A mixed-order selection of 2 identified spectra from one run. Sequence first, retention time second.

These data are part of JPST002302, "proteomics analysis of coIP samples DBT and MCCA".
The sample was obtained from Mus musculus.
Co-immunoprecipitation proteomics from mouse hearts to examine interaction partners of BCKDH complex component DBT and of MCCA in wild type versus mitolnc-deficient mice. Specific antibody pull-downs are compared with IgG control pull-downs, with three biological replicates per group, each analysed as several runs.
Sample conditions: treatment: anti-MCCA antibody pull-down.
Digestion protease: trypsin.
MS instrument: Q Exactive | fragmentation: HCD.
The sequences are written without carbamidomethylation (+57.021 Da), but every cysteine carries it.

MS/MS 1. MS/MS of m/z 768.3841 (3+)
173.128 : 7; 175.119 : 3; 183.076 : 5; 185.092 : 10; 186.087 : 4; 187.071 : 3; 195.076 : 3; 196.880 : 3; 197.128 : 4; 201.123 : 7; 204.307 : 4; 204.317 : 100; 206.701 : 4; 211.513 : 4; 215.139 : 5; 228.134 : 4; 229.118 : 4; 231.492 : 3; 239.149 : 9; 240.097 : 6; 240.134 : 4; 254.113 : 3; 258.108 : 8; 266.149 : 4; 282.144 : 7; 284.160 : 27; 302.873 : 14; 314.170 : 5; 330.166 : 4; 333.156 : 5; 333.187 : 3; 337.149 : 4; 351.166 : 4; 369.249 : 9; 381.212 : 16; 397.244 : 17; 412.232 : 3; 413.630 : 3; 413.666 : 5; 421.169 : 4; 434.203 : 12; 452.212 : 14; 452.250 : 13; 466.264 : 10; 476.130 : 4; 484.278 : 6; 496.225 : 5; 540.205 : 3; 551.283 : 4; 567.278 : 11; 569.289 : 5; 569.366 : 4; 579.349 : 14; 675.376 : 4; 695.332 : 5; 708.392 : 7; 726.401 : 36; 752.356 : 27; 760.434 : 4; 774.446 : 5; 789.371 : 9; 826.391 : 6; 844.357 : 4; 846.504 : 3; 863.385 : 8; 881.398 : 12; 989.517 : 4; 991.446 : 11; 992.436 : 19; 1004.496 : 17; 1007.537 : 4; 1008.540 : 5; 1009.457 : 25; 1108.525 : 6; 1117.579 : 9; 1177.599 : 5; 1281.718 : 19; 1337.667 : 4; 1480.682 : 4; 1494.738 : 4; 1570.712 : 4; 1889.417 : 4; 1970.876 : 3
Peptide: SPVISIEPPSSTVQQ[Deamidated]GQDASFK (98%)
Fragment assignments:
* 173.128 = int. IS-CO
* 185.092 = b2
* 186.087 = int. GQ
* 187.071 = int. Q[Deamidated]G
* 197.128 = int. PV
* 201.123 = int. IS
* 228.134 = int. VQ
* 258.108 = int. QQ[Deamidated]
* 266.149 = b3-H2O
* 282.144 = int. PPS
* 284.160 = b3
* 330.166 = int. SIE
* 369.249 = a4
* 381.212 = y3
* 397.244 = b4
* 421.169 = int. DASF
* 452.250 = y4
* 466.264 = b5-H2O
* 484.278 = b5
* 496.225 = y9-H2O++
* 567.278 = y5
* 569.289 = int. PPSSTV
* 579.349 = b6-H2O
* 695.332 = y6
* 708.392 = b7-H2O
* 726.401 = b7
* 752.356 = y7
* 789.371 = y15++
* 863.385 = y8-H2O
* 881.398 = y8
* 991.446 = y9-H2O
* 992.436 = y9-NH3
* 1007.537 = b10
* 1008.540 = b10 isotope
* 1009.457 = y9
* 1108.525 = y10
* 1177.599 = b12-H2O
* 1480.682 = y14
tR = 24.5 min

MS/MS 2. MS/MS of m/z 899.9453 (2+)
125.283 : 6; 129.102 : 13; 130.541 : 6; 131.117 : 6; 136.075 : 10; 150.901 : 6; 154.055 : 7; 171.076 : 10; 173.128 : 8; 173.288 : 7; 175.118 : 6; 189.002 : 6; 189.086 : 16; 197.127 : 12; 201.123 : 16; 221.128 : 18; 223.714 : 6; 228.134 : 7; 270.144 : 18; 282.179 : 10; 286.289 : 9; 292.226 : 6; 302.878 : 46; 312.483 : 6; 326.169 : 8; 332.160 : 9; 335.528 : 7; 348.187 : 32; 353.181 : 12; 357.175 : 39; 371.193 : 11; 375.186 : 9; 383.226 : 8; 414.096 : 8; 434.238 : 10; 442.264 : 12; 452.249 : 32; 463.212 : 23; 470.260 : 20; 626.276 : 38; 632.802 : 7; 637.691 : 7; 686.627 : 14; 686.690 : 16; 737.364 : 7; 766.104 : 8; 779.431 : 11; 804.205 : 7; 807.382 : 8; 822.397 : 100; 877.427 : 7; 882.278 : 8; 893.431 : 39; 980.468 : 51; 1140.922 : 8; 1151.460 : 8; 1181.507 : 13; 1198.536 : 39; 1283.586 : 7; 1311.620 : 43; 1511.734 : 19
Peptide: STVSLIW[Dioxidation]SAPVYDGGSK (90%)
Fragment assignments:
* 129.102 = y1-H2O
* 136.075 = immonium Y
* 171.076 = b2-H2O
* 173.128 = int. TV-CO
* 189.086 = b2
* 197.127 = int. PV
* 201.123 = int. TV
* 270.144 = b3-H2O
* 332.160 = int. IW[Dioxidation]
* 348.187 = y4
* 357.175 = b4-H2O
* 375.186 = b4
* 463.212 = y5
* 470.260 = b5-H2O
* 626.276 = y6
* 822.397 = y8
* 893.431 = y9
* 980.468 = y10
* 1181.507 = y11-NH3
* 1198.536 = y11
* 1311.620 = y12
* 1511.734 = y14
tR = 27.8 min